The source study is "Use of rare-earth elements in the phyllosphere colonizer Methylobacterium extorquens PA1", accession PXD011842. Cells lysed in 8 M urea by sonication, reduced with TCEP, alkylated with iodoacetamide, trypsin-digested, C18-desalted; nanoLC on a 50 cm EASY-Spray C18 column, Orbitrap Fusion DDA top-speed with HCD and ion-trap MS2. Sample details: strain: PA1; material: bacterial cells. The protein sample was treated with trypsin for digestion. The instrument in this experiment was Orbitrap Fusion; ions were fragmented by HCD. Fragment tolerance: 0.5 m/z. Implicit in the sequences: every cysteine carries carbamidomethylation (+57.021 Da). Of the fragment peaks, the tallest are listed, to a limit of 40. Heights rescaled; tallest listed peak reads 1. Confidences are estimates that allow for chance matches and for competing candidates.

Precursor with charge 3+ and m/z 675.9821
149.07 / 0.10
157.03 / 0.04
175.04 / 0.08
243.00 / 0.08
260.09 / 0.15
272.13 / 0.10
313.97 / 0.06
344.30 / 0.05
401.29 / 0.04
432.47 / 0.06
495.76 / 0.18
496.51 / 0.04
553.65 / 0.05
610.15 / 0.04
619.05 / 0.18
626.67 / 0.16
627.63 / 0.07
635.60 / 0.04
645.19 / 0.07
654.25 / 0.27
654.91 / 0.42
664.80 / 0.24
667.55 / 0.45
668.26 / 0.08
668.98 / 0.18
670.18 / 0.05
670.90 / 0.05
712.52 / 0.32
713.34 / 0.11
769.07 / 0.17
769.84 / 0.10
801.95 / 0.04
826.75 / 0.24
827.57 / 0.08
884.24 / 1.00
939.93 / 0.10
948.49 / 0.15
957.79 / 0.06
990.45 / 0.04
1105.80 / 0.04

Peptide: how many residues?
Peptide length = 18 residues.

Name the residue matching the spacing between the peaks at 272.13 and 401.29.
A residue mass of 129.04, that of glutamate (E), matches the observed gap of 129.16.

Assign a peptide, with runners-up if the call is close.
MQDDISPERAGEAPQEPR
Estimated probability: 99%
Next best: n/a

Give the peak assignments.
* 157.03 = y1-H2O+
* 175.04 = y1+
* 243.00 = b2-NH3+
* 260.09 = b2+
* 272.13 = y2+
* 313.97 = y5++
* 401.29 = y3+
* 668.98 = y12++
* 712.52 = y13++
* 769.07 = y14++
* 826.75 = y15++
* 884.24 = y16++

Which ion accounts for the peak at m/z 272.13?
The peak at m/z 272.13 belongs to y2+, i.e. the last 2 residues (PR), charge 1+.

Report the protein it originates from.
tRNA pseudouridine synthase B (truB, A0AAX3W976), residues 1 to 18.

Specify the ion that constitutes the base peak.
You are looking at y16++ at m/z 884.24, which corresponds to the last 16 residues (DDISPERAGEAPQEPR), charge 2+.